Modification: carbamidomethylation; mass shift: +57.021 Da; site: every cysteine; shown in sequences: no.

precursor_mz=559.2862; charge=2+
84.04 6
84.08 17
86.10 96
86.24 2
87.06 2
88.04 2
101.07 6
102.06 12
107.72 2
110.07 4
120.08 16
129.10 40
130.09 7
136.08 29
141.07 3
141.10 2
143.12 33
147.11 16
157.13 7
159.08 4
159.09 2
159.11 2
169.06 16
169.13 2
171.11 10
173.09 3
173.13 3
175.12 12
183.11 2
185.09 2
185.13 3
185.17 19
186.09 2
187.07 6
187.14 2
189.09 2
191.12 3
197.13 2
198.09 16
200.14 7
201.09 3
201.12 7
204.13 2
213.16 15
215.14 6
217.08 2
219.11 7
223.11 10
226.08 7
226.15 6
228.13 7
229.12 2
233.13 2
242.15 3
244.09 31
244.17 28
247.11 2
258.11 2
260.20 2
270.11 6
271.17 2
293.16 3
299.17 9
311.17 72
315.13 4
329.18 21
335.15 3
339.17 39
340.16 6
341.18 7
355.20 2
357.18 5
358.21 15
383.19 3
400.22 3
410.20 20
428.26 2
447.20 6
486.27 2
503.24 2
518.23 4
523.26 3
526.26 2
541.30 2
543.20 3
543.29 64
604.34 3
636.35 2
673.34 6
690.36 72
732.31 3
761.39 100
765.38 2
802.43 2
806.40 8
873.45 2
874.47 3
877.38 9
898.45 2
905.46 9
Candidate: EGGIAFGQNPK
ID confidence: 0.99
Mods: none
Molecular formula: C49H76N14O16
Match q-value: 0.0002
Precursor neutral mass: 1116.558 Da
Order not fixed by the main ion series: E1-G2
Explained peaks: y7 = 761.39; imm(L/I) = 86.10; y6 = 690.36; y5 = 543.29; y1-18 = 129.10; b4-18 = 339.17; int GI-28 = 143.12; b3 = 244.09; y2 = 244.17; a4 = 329.18; b5-18 = 410.20; imm(K-17) = 84.08; y1 = 147.11; b2-18 = 169.06; imm(F) = 120.08; y3 = 358.21; a1 = 102.06; int GI = 171.11; int GGIA = 299.17; y3-17 = 341.18; int GGI = 228.13; int IA-28 = 157.13; int AF = 219.11; y1-17 = 130.09; b3-18 = 226.08; imm(E-18) = 84.04; int FGQN = 447.20; imm(Q) = 101.07; y2-18 = 226.15; b2 = 187.07; y6-17 = 673.34; b4 = 357.18; a2 = 159.08; y8 = 874.47; int AF-28 = 191.12; int GIA = 242.15; int IA = 185.13; int GQ = 186.09; imm(N) = 87.06; y5-17 = 526.26; y4 = 486.27

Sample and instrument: The protein sample was treated with trypsin for digestion.